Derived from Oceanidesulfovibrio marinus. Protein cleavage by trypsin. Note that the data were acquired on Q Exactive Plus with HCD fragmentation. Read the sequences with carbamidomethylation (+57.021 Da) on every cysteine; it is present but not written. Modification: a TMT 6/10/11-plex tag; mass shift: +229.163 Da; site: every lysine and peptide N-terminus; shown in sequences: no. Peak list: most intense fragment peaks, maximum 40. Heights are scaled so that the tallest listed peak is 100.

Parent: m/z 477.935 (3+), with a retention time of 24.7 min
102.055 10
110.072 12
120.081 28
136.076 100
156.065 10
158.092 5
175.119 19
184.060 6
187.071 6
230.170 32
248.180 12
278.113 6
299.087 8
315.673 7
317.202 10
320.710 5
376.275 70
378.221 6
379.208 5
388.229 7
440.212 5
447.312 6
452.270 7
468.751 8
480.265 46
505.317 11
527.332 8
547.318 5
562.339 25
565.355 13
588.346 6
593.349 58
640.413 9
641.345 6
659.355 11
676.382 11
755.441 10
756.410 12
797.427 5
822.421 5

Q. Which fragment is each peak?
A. y1 376.28, y2 505.32, y3 562.34, y4 676.38, b1 317.20, b2 480.27, b3 593.35, b4 756.41, y4-17 659.36, y5-17 822.42, a2 452.27, a3 565.36, GE internal 187.07, YN internal 278.11, immonium E 102.06, immonium Y 136.08, intact tag 230.17

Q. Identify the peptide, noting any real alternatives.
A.
- SYIYNGEK - confident

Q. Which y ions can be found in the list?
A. y1, y2, y3 and y4.